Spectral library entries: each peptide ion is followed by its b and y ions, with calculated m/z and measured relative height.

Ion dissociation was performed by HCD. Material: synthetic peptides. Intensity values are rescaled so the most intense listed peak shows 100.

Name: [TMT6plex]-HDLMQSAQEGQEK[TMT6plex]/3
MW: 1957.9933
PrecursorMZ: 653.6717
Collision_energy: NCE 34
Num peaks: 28
241.632 4 b2++
298.174 24 b3++
317.192 4 y3++
363.694 13 b4++
367.229 7 b1
376.276 68 y1
427.723 47 b5++
471.239 31 b6++
474.253 3 y6++
482.256 29 b2
505.318 65 y2
506.758 10 b7++
570.787 13 b8++
595.340 51 b3
633.377 26 y3
635.308 16 b9++
663.819 2 b10++
690.398 100 y4
726.381 63 b4
792.370 3 b12++
819.441 51 y5
854.439 35 b5
941.471 16 b6
947.500 19 y6
1012.508 21 b7
1018.537 5 y7
1105.569 6 y8
1140.567 5 b8

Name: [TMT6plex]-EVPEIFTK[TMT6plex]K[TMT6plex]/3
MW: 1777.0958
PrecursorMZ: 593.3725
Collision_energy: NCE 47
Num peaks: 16
359.213 100 b1
376.276 22 y1
417.794 2 y3++
458.281 33 b2
491.328 4 y4++
547.871 3 y5++
555.334 2 b3
612.392 1 y6++
660.918 6 y7++
684.377 15 b4
733.534 3 y2
797.461 5 b5
834.581 3 y3
944.529 1 b6
981.650 3 y4
1320.829 1 y7

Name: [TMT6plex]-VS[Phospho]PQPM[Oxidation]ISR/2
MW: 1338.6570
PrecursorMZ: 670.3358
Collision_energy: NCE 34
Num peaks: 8
175.119 93 y1
262.151 23 y2
329.239 100 b1
375.235 18 y3
496.237 75 b2
619.323 45 y5
721.348 76 b4
844.435 92 y7

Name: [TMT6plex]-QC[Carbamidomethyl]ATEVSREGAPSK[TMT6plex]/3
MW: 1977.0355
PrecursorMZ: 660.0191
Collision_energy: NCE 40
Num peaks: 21
280.684 30 y3++
358.229 41 b1
376.276 43 y1
463.308 26 y2
518.259 20 b2
560.361 100 y3
580.335 34 y9++
581.298 15 b8++
589.297 28 b3
631.398 17 y4
645.819 7 b9++
688.419 31 y5
690.344 17 b4
695.380 8 y11++
709.848 8 b11++
730.899 14 y12++
810.914 57 y13++
817.462 21 y6
819.387 67 b5
918.455 25 b6
1005.487 13 b7

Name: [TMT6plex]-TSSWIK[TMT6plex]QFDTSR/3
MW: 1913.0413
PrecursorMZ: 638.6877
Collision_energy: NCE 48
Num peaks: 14
175.119 86 y1
262.151 18 y2
331.218 26 b1
363.199 100 y3
418.250 24 b2
478.226 6 y4
505.282 47 b3
555.809 1 y7++
581.355 8 b6++
625.294 5 y5
691.361 27 b4
753.353 4 y6
804.445 10 b5
1110.610 1 y7

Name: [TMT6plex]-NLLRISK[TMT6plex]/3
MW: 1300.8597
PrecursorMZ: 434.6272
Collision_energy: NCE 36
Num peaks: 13
232.158 3 y2++
344.213 38 b1
363.745 36 b4++
366.750 3 y4++
376.276 53 y1
420.287 3 b5++
423.292 8 y5++
457.297 78 b2
463.308 100 y2
463.803 11 b6++
479.834 11 y6++
570.381 31 b3
576.392 53 y3

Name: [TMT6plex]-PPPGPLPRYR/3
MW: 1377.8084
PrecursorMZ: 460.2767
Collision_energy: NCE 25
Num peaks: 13
175.119 30 y1
296.172 14 y4++
327.223 10 b1
401.240 11 y6++
478.277 12 y8++
521.328 14 b3
526.804 34 y9++
578.350 100 b4
591.336 25 y4
602.856 27 b9++
788.487 9 b6
955.547 8 y8
1052.600 12 y9

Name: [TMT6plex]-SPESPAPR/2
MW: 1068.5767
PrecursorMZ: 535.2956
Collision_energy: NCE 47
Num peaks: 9
175.119 67 y1
272.172 38 y2
317.202 100 b1
440.262 39 y4
527.294 90 y5
543.298 71 b3
630.330 90 b4
753.389 59 y7
798.419 15 b6

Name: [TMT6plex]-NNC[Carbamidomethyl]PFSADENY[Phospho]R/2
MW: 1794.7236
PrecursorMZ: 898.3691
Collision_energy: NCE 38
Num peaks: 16
175.119 67 y1
344.213 75 b1
418.149 12 y2
458.256 70 b2
532.192 45 y3
618.287 100 b3
661.234 76 y4
776.261 20 y5
847.298 17 y6
862.408 26 b5
934.330 29 y7
949.440 26 b6
1020.477 13 b7
1135.504 43 b8
1178.451 45 y9
1621.619 12 b11

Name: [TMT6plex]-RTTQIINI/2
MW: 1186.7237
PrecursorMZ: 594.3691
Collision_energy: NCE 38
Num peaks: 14
132.102 9 y1
246.145 35 y2
358.716 78 b4++
386.271 5 b1
415.258 100 b5++
471.800 71 b6++
487.319 2 b2
528.822 69 b7++
588.367 4 b3
701.419 2 y6
716.425 24 b4
829.509 29 b5
942.593 11 b6
1056.636 5 b7